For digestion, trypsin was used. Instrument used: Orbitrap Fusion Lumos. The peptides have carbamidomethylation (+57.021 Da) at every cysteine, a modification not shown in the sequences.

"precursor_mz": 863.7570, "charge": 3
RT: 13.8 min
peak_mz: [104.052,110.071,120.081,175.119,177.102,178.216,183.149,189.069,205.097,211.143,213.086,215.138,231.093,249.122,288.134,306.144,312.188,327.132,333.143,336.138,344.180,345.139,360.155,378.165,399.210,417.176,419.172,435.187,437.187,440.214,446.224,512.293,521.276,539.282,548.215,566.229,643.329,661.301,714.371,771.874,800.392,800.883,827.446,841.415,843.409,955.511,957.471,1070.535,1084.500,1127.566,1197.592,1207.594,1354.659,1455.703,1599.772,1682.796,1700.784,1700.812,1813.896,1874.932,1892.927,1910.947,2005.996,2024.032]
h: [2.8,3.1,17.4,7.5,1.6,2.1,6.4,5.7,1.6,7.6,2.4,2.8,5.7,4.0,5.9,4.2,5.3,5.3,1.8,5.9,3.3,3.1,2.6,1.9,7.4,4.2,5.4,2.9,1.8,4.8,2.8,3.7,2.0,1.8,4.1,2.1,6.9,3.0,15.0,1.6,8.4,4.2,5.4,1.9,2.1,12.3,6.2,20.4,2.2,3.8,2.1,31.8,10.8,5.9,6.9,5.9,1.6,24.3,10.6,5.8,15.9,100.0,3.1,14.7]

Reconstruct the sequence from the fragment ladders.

Precursor m/z 863.7570, charge 3+, neutral mass 2588.249 Da.

y ions read from the C-terminal end; the starting point is water plus a proton (19.018):
y1 175.119: +156.101 = R
y3 399.210: +224.091 = possibly H + S (order not shown)
y4 512.293: +113.083 = L/I
y5 643.329: +131.036 = M
y6 714.371: +71.042 = A
y7 827.446: +113.075 = L/I
y8 955.511: +128.065 = Q
y9 1070.535: +115.024 = D
y10 1207.594: +137.059 = H
y11 1354.659: +147.065 = F
y12 1455.703: +101.044 = T
y14 1599.772: +144.069 = possibly G + S (order not shown)
y15 1700.812: +101.040 = T
y16 1813.896: +113.084 = L/I
y17 1910.947: +97.051 = P
y18 2024.032: +113.085 = L/I
End of the y ladder to MH+: 565.22 = a gap of unknown composition

b ions, from the N-terminus, starting at a proton (1.007):
b2 189.069: +188.062 = possibly G + M, or S + T (order not shown)
b3 336.138: +147.069 = F
b4 437.187: +101.049 = T
b5 566.229: +129.042 = E

These steps get as far as <gap 188.062>FTELPLT<gap 144.069>TFHDQLAML<gap 224.091>R, leaving the gaps open. L = Leu or Ile.

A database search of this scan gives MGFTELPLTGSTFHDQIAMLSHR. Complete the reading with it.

Gap 188.062 -> MG (188.062)
Gap 144.069 -> GS (144.053)
Gap 224.091 -> SH (224.091)
The whole peptide comes to 2588.252 Da, against 2588.249 measured.

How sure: 0.99
Fragment ions: 1910.95 -> y17 | 1207.59 -> y10 | 1700.81 -> y15 | 1070.54 -> y9 | 120.08 -> imm(F) | 1892.93 -> y17-H2O | 714.37 -> y6 | 2024.03 -> y18 | 955.51 -> y8 | 1354.66 -> y11 | 1813.90 -> y16 | 800.39 -> y14(2+) | 211.14 -> internal LP | 175.12 -> y1 | 399.21 -> y3 | 643.33 -> y5 | 1599.77 -> y14 | 183.15 -> internal LP-CO | 1455.70 -> y12 | 336.14 -> b3 | 1682.80 -> y15-H2O | 288.13 -> internal GFT-H2O | 189.07 -> b2 | 419.17 -> b4-H2O | 827.45 -> y7 | 306.14 -> internal GFT | 548.22 -> b5-H2O | 249.12 -> internal FT | 1127.57 -> y20(2+) | 512.29 -> y4 | 344.18 -> internal TEL | 110.07 -> imm(H) | 2006.00 -> y18-H2O | 661.30 -> b6-H2O | 435.19 -> internal GFTE | 104.05 -> imm(M) | 215.14 -> internal LT | 360.16 -> internal FTE-H2O | 566.23 -> b5 | 378.17 -> internal FTE | 437.19 -> b4 | 771.87 -> y13(2+) | 177.10 -> internal GF-CO | 205.10 -> internal GF